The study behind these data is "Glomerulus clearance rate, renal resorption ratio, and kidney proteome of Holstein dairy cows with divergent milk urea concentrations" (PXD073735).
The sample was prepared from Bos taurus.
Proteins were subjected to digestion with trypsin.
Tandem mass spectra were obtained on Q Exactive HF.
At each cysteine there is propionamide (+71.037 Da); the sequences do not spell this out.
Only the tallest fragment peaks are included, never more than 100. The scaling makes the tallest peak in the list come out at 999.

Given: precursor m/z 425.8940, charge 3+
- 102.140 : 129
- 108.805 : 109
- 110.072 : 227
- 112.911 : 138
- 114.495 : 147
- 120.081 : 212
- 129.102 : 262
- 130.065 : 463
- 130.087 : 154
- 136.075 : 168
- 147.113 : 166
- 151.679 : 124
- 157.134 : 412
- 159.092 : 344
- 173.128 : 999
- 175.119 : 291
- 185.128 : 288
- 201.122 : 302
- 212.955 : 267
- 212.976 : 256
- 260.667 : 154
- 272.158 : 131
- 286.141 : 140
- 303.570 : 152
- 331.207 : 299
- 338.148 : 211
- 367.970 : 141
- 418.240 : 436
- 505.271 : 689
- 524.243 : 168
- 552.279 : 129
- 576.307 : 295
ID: SLALEWASSGVR, 0.99
Modified residues: none | Error: -1.4 ppm | Explained intensity: 53% | Cleavages seen: 7 of 11 | Source protein: Peroxisomal trans-2-enoyl-CoA reductase (PECR, A0AAA9TJG9) | Location: 206-217 | Organism: Bos taurus | Order not shown by the fragments: S1-L2, L4-W6, G10-V11
Peak labels: 157.13 = internal LA-CO, 159.09 = imm. W, 173.13 = a2, 175.12 = y1, 185.13 = internal LA, 201.12 = b2, 272.16 = b3, 331.21 = y3, 418.24 = y4, 505.27 = y5, 576.31 = y6